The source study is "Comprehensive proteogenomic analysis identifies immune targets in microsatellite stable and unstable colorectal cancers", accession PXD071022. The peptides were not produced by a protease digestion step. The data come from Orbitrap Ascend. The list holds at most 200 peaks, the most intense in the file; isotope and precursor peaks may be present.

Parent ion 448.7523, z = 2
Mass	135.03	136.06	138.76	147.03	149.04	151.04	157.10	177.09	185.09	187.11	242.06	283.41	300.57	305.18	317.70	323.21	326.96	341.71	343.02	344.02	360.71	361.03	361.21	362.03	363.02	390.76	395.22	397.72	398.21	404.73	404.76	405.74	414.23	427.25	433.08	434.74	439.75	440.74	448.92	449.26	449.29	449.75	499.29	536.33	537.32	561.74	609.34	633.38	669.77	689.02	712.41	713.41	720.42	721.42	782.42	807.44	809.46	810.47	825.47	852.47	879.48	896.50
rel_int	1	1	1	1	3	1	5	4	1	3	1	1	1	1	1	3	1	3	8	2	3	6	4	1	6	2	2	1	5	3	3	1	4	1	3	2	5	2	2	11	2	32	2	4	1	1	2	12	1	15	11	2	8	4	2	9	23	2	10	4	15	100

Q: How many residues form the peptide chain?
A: It contains 9 residues.

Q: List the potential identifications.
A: SPGRPPKSA
Certainty: high, 99%

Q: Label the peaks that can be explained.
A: 177.09 y_2 +SA, 305.18 y_3 +K, 499.29 y_5 +PP, 712.41 y_7 +GR, 809.46 y_8 +P, 185.09 b_2 +SP, 398.21 b_4 +GR, 720.42 b_7 +PPK, 360.71 b_7++, 807.44 b_8 +S, 395.22 b_8-H2O++, 157.10 a_2, 439.75 precursor-H2O++, 323.21 int. PPK, 633.38 int. PGRPPK, 713.41 y_7 isotope, 721.42 b_7 isotope, 810.47 y_8 isotope

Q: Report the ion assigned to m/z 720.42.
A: It is b_7 at m/z 720.42: the first 7 residues (SPGRPPK), charge 1+.

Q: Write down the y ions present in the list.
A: y2, y3, y5, y7 and y8.